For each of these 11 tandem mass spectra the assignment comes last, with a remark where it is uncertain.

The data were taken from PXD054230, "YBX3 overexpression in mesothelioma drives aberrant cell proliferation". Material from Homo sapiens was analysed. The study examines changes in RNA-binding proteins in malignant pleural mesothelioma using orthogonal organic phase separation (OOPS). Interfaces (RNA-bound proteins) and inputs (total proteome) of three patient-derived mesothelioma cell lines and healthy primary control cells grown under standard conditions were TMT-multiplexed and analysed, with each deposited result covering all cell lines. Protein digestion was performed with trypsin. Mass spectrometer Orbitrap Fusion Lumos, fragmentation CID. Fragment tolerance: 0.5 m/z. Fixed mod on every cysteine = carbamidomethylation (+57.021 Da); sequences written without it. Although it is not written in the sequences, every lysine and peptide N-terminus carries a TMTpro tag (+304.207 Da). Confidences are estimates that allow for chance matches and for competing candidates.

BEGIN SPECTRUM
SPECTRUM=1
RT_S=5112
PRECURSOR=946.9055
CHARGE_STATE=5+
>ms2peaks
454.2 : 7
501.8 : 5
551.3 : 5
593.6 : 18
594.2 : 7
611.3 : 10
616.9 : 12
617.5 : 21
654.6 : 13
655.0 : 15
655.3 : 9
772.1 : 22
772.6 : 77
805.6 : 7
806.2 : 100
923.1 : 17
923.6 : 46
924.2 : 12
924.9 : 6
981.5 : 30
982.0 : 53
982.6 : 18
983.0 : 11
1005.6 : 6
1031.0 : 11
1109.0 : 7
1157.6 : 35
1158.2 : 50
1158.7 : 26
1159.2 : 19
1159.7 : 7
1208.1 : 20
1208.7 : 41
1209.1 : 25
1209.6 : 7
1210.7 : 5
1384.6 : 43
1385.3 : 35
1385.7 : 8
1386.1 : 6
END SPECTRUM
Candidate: SHCIAEVEKDAIPENLPPLTADFAEDKDVCK via the M+2 peak 0.90
Share of listed intensity explained: 41%
Labelled peaks:
501.8	b6^2+
551.3	b7^2+
594.2	y2-17
611.3	y2
772.1	y15^3+
806.2	b16^3+
923.6	y19^3+
924.9	b11^2+
982.0	b12^2+
1109.0	y14^2+
1157.6	y15^2+
1208.1	b16^2+
1384.6	y19^2+

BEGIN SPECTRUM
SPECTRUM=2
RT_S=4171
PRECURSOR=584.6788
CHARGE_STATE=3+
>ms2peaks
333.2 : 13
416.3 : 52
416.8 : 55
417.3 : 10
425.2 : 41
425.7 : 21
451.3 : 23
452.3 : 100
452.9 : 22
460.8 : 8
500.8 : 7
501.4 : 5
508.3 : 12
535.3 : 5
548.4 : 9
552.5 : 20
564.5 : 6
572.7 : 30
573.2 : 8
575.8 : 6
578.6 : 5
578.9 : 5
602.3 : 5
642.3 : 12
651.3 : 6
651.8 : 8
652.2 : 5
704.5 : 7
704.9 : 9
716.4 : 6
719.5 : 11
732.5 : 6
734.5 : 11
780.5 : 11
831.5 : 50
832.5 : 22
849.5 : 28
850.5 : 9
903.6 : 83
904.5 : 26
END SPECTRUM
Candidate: TEALEQGGLPK via the M+1 peak 0.55
Labelled peaks:
425.2	b5^2+
451.3	y1
452.3	y6^2+
535.3	b2
548.4	y2
564.5	y8-18^2+
602.3	b9^2+
719.5	b4
903.6	y6
904.5	y6 isotope

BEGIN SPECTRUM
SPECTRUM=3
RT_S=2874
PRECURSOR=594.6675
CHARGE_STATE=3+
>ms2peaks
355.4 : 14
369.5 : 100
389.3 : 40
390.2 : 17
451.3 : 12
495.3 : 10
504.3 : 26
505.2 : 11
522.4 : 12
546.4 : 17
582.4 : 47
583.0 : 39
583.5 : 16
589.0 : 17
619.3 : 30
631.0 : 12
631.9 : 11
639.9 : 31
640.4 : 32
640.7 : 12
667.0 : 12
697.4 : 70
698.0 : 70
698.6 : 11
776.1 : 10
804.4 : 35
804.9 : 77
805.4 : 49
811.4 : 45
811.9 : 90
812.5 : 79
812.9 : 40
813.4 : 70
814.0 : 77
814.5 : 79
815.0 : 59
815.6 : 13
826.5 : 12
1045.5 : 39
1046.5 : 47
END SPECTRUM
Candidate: LQDERRLLQER plus a sodium ion in place of a proton (+21.982 Da), site not determined 0.70; else KPITDDDVDR 0.15
The evidence is split between these peptides.
Labelled peaks, taking the likeliest candidate:
451.3	b8^3+
546.4	b2
589.0	precursor-18^3+
619.3	b7^2+ or y9^2+
667.0	b8-18^2+
804.9	b10^2+
812.5	b4
814.5	y6

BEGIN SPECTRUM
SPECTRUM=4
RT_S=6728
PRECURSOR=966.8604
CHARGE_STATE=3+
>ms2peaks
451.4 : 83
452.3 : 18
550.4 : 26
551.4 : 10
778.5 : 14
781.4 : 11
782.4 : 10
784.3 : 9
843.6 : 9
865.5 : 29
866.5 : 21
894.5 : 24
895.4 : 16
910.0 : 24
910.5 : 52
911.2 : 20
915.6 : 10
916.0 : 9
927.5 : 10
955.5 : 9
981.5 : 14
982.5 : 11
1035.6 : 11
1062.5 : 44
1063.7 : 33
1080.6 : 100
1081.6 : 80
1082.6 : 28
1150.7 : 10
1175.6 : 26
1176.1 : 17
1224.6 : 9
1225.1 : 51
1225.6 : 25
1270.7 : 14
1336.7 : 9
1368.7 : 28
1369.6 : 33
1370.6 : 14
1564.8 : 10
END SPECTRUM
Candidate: DDVFLSVPCILGQN(+0.98)GISDLVK 0.98
Share of listed intensity explained: 67%
Labelled peaks:
451.4	y1
452.3	y1 isotope
550.4	y2
551.4	y2 isotope
778.5	y4
781.4	b4 or y12^2+
865.5	y5
866.5	y5 isotope
894.5	b5
895.4	b5 isotope
910.0	y14^2+
981.5	b6
982.5	b6 isotope
1035.6	y7
1062.5	b7-18
1063.7	b7-18 isotope
1080.6	b7
1081.6	b7 isotope
1150.7	y8
1175.6	b19^2+
1225.1	b20^2+

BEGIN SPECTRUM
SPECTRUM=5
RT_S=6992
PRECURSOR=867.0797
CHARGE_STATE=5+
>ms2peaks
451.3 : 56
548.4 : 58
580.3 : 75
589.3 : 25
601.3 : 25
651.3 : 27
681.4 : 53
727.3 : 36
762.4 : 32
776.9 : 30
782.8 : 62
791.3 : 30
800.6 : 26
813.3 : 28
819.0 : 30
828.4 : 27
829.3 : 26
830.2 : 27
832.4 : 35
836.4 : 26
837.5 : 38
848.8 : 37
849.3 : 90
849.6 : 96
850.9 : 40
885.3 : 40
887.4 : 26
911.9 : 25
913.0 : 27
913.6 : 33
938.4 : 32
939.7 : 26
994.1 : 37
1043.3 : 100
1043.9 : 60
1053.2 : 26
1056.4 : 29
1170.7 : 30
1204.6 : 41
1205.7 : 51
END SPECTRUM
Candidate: ILQMEEEYIQQLCEDIIQLKPDVVITEK via the M+1 peak 0.90
Share of listed intensity explained: 21%
Labelled peaks:
451.3	y1
580.3	y2
589.3	b7^2+
681.4	y3
819.0	y9^2+
1056.4	b14^2+
1170.7	b16^2+
1204.6	y8

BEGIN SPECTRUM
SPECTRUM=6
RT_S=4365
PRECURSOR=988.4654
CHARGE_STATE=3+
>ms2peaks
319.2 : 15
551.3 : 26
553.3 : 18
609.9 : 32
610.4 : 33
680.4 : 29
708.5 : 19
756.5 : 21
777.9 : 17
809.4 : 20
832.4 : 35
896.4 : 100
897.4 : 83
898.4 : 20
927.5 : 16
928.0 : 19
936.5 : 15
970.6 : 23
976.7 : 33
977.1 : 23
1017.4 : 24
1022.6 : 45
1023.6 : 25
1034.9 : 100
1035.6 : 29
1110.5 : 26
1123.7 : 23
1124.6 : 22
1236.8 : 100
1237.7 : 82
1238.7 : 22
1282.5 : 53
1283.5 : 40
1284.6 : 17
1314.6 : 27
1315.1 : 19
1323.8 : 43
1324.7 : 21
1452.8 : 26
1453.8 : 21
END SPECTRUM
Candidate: FQGASNLTLSETQN(+0.98)GDVSEETMGSR 0.35; else FQGASN(+0.98)LTLSETQNGDVSEETMGSR 0.05
Positional isomers that this scan does not fully resolve.
Labelled peaks, taking the likeliest candidate:
319.2	y3
551.3	y5
680.4	y6
708.5	b4
756.5	y14^2+
777.9	b12^2+
809.4	y7
832.4	b13-18^2+
896.4	y8
927.5	b15^2+
1022.6	b7
1023.6	b7 isotope
1034.9	b17^2+
1110.5	y10
1123.7	b8
1236.8	b9
1237.7	b9 isotope
1282.5	y12
1283.5	y12 isotope
1323.8	b10
1324.7	b10 isotope
1452.8	b11
1453.8	b11 isotope

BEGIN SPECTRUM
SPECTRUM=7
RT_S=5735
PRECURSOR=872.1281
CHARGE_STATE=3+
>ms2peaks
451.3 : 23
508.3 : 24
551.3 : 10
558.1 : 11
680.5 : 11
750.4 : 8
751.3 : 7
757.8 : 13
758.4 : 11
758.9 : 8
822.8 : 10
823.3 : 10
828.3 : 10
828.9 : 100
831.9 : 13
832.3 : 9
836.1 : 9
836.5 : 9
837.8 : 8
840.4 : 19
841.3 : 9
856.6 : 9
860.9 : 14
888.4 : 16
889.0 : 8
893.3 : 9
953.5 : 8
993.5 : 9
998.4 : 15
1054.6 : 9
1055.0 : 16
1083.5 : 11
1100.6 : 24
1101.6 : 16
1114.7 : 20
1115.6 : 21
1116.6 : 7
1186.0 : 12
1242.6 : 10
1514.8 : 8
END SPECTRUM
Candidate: YIGFETVN(+0.98)GDIFICTQK 0.50
Labelled peaks:
451.3	y1
508.3	b6^2+
680.5	y3
757.8	b11^2+
831.9	b12^2+
840.4	y4
841.3	y4 isotope
888.4	b13^2+
953.5	y5
1100.6	y6
1101.6	y6 isotope
1114.7	b7
1514.8	b11

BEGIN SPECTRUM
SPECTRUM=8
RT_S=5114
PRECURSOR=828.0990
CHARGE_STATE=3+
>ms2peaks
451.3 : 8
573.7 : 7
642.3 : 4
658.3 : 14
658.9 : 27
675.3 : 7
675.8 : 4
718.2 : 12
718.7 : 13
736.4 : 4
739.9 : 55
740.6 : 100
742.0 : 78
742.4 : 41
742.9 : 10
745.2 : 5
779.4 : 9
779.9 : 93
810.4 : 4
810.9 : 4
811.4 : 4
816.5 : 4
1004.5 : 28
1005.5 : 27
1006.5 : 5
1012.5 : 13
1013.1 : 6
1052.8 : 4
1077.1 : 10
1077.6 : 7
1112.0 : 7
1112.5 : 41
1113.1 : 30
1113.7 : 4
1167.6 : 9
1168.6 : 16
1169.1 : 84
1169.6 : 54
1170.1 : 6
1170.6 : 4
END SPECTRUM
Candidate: GRLDN(+0.98)GQVGLYPANYVEAIQ 0.40
Labelled peaks:
658.3	b10^2+
739.9	b11^2+
779.4	b12-18^2+
1004.5	y9
1012.5	b16^2+
1112.5	b18^2+
1167.6	y10
1168.6	b19^2+

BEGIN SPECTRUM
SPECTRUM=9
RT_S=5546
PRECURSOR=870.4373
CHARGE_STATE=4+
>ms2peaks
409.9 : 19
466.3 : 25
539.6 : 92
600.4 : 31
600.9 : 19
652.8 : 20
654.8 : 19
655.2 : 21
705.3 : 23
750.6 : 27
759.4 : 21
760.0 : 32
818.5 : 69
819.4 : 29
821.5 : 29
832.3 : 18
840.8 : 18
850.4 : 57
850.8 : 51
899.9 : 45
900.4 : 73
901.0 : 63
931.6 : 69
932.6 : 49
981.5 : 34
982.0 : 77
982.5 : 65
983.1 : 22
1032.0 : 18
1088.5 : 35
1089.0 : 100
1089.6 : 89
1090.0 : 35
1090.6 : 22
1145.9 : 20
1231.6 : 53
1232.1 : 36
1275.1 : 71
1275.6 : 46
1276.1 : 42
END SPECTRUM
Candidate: ITADLLSN(+0.98)GIDVYPQKEFDEDSEDR 0.80
Labelled peaks:
409.9	b5^2+
466.3	b6^2+
600.4	y12^3+
654.8	y13^3+
705.3	b4
750.6	b12-18^2+ or y6
759.4	b12^2+
818.5	b5
819.4	b5 isotope
832.3	b13-18^2+ or b13-17^2+
840.8	b13^2+
850.4	y19^3+
900.4	y12^2+
931.6	b6
932.6	b6 isotope
981.5	y13^2+
1089.0	y15^2+
1275.1	y19^2+

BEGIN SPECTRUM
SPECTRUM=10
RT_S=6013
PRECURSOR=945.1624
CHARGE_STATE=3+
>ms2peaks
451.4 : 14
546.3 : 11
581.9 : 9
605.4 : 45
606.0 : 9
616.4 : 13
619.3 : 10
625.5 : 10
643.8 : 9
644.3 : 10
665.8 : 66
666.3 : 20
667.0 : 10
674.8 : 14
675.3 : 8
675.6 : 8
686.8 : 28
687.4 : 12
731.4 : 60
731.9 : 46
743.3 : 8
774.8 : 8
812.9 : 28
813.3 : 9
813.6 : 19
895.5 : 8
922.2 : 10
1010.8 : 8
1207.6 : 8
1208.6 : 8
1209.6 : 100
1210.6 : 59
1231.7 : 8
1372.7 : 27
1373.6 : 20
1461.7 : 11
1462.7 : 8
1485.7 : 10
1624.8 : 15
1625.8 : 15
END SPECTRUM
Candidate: SVN(+0.98)SLDGLASVLYPGCDTLDK 0.85
Share of listed intensity explained: 74%
Labelled peaks:
451.4	y1
546.3	b8^2+
581.9	b9^2+
605.4	y8^2+
616.4	b10-18^2+
625.5	b10^2+
665.8	b11-18^2+
674.8	b11^2+
686.8	y9^2+
731.4	b12^2+
743.3	y10^2+
812.9	b13^2+
895.5	y5
1209.6	y8
1210.6	y8 isotope
1231.7	b10-18
1372.7	y9
1373.6	y9 isotope
1461.7	b12
1462.7	b12 isotope
1485.7	y10
1624.8	b13
1625.8	b13 isotope

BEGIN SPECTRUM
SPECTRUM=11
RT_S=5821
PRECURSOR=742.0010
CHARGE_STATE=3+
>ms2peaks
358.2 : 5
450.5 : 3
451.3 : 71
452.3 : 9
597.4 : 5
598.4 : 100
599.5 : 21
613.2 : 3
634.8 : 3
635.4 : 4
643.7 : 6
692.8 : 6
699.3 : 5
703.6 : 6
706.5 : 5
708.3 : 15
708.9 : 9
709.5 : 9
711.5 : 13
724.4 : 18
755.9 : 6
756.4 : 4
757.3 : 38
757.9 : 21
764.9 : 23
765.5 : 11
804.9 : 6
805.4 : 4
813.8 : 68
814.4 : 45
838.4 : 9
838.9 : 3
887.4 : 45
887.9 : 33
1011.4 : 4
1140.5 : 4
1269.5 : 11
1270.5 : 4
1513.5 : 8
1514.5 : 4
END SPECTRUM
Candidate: unassigned